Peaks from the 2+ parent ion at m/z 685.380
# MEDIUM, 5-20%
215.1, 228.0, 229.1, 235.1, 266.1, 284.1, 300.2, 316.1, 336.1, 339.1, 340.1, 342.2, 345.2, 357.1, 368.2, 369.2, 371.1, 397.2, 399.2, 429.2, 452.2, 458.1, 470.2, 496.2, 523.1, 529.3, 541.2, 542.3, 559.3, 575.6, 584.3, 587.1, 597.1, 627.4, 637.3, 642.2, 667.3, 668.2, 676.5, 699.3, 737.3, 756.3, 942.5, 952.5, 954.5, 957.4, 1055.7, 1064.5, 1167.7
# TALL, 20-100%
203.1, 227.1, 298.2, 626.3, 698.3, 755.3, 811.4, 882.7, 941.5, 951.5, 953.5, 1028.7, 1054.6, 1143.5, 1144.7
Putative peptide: LIDSWEPAIGIR (0.99)
Mods: none
Molecular formula: C63H100N16O18
Bonds covered: 8 of 11
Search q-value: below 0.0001
Measured neutral mass: 1368.745 Da
Order not shown by the fragments: G10-R12
Matched peaks:
* 227.1 = b2
* 342.2 = b3
* 345.2 = y3
* 429.2 = b4
* 458.1 = y4
* 529.3 = y5
* 626.3 = y6
* 627.4 = y6 iso1
* 676.5 = parent-H2O++
* 737.3 = y7-H2O
* 755.3 = y7
* 756.3 = y7 iso1
* 941.5 = y8
* 942.5 = y8 iso1
* 1028.7 = y9
* 1064.5 = b10-H2O
* 1143.5 = y10
* 1144.7 = y10 iso1

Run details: This one is from Bacillus subtilis subsp. subtilis NCIB 3610 = ATCC 6051 = DSM 10. Recorded for this sample: strain: NCIB 3610; material: pellicle biofilm cells; time: 32 h. Proteolytic enzyme: trypsin. The spectra were recorded with HCD fragmentation. Fragment m/z values are accurate only to about 0.5.